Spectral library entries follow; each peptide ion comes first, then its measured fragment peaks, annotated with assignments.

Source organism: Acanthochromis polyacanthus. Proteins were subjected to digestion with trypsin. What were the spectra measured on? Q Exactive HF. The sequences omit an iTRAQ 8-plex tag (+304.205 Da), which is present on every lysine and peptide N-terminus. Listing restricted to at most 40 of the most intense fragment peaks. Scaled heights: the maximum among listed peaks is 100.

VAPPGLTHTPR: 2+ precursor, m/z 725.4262
110.072 10 H immonium
139.087 17
141.103 14
143.100 25
145.110 21
147.108 20
149.116 15
157.097 7
160.088 14
161.110 15
163.098 18
165.117 8
166.102 9
175.119 9 y1
201.183 51
203.183 8
205.190 18
212.103 8
219.194 29
223.201 12
242.114 12
272.172 10 y2
305.210 30
322.237 8
368.225 10
376.284 17 a1
404.278 100 b1
433.269 7
451.316 13
475.316 47 b2
548.292 7
548.370 10
607.410 8
878.485 11 y8
931.509 7
958.514 10 y9-NH3
975.537 64 y9
1046.575 50 y10
1145.642 47
1305.746 8
Conf.: confident, 99%